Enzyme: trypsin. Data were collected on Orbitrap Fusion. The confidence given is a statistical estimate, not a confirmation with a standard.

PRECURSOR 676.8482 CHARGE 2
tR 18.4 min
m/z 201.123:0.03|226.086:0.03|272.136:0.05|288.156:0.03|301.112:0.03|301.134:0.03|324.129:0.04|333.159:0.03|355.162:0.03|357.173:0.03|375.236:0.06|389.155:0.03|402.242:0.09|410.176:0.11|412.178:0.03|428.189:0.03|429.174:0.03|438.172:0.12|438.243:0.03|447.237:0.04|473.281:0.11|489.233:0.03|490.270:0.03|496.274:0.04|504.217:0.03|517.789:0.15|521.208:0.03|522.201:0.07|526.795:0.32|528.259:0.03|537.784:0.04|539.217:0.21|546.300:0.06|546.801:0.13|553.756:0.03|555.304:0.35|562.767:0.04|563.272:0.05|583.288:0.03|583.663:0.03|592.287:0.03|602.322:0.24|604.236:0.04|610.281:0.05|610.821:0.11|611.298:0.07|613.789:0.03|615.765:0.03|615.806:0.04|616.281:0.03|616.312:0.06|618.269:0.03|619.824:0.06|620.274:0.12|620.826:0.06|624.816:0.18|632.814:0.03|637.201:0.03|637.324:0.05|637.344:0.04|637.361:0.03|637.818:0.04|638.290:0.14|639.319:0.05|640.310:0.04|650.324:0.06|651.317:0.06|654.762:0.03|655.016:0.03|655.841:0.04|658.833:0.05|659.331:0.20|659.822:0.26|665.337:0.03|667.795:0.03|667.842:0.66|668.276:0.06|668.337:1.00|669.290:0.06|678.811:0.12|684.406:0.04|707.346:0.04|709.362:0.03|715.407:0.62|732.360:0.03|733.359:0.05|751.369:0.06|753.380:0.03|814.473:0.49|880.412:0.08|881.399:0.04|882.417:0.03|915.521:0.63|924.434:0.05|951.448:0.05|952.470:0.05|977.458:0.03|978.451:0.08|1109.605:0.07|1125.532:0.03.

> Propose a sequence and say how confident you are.
NEGHTVIEAINR, probability 0.99

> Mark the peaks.
201.12: int(TV) | 272.14: y2-NH3 | 301.11: b3 | 324.13: int(EGH) | 402.24: y3 | 410.18: a4 | 438.17: b4 | 473.28: y4 | 517.79: y9-H2O++ | 521.21: b5-H2O | 526.80: y9++ | 539.22: b5 | 546.30: y10-H2O++ | 555.30: y10++ | 602.32: y5 | 610.82: y11-H2O++ | 619.82: y11++ | 620.27: b6-H2O | 638.29: b6 | 667.84: parent-H2O++ | 668.34: parent-NH3++ | 715.41: y6 | 733.36: b7-H2O | 751.37: b7 | 814.47: y7 | 880.41: b8 | 915.52: y8 | 951.45: b9 | 1109.61: y10

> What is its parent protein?
DUF1572 domain-containing protein (SAMN02927916_1441, A0ABY0LI00, Flavobacterium anhuiense), residues 120 to 131; it is shared, with other genes numbering 2.